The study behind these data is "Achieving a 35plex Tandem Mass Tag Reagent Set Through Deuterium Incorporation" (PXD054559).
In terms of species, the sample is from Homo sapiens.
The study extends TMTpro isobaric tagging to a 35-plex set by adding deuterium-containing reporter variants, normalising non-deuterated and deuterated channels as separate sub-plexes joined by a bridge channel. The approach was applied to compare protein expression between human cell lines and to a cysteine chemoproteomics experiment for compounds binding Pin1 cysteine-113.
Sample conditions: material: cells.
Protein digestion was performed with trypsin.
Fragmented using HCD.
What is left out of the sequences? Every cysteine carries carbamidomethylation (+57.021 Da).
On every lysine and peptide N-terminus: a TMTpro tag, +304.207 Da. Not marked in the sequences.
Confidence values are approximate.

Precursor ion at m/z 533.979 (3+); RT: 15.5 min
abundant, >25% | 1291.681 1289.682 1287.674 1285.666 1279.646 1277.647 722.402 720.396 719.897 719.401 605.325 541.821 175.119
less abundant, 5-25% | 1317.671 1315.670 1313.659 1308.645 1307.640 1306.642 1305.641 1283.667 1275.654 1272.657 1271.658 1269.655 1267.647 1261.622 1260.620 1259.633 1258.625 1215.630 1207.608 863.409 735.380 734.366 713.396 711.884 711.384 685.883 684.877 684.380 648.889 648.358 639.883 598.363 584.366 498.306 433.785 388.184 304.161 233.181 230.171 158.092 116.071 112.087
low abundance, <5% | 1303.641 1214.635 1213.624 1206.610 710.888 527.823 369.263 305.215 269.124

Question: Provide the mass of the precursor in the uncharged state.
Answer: Result 1598.915 Da; calc: (m/z − 1.00728) × 3.

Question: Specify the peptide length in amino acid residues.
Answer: A total of 8 residues.

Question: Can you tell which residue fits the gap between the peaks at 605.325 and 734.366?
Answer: The peaks are 129.041 apart, matching glutamate (E) with residue mass 129.043.

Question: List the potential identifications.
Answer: KEESLTER
Confidence: 0.99

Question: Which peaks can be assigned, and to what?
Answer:
112.087 imm. R-NH3
158.092 y1-NH3
175.119 y1
304.161 y2
305.215 tag ion
369.263 b1++
388.184 y3-NH3
433.785 b2++
498.306 b3++
541.821 b4++
598.363 b5++
605.325 y5
639.883 b6-H2O++
648.889 b6++
734.366 y6
863.409 y7

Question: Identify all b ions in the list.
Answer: b1, b2, b3, b4, b5 and b6.

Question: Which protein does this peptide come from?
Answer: Probable ATP-dependent RNA helicase DDX52 (DDX52, Q9Y2R4), residues 74 to 81.